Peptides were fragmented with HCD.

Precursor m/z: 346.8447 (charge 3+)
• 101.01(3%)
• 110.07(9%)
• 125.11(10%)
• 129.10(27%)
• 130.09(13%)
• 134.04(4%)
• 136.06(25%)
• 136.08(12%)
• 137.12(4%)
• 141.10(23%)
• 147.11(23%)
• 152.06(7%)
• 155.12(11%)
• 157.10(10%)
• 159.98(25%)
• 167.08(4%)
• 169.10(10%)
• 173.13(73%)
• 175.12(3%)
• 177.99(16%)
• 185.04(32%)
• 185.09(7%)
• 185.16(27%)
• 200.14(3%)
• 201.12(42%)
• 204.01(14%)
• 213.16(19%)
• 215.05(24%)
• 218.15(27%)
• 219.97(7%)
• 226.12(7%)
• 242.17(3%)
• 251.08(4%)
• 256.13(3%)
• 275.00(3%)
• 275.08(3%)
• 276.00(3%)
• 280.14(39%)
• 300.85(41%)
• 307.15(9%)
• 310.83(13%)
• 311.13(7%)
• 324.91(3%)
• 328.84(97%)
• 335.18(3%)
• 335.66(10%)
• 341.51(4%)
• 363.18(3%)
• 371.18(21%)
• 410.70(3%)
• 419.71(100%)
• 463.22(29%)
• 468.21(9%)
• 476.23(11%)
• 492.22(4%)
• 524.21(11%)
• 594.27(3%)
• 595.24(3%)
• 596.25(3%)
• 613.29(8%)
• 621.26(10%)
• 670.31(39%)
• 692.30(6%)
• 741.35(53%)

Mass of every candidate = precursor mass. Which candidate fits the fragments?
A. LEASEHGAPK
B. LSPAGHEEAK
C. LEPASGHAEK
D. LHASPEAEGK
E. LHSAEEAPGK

Answer: B (LSPAGHEEAK). Matched ions (b and y): 3 for A, 12 for B, 2 for C, 2 for D and 2 for E.

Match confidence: very strong, 99%
Explained peaks: 110.07 -> imm H, 129.10 -> y1-18, 130.09 -> y1-17, 141.10 -> int. PA-28, 147.11 -> y1, 157.10 -> int. SP-28, 167.08 -> int. SP-18, 169.10 -> int. PA, 173.13 -> a2, 185.09 -> int. SP, 200.14 -> y2-18, 201.12 -> b2, 218.15 -> y2, 226.12 -> int. PAG, 256.13 -> int. SPA, 280.14 -> y8(3+), 307.15 -> y5(2+), 335.66 -> y6(2+), 363.18 -> int. PAGH, 371.18 -> y7(2+), 410.70 -> y8-18(2+), 419.71 -> y8(2+), 463.22 -> y9(2+), 476.23 -> y4, 492.22 -> int. PAGHE, 613.29 -> y5, 621.26 -> int. PAGHEE, 670.31 -> y6, 741.35 -> y7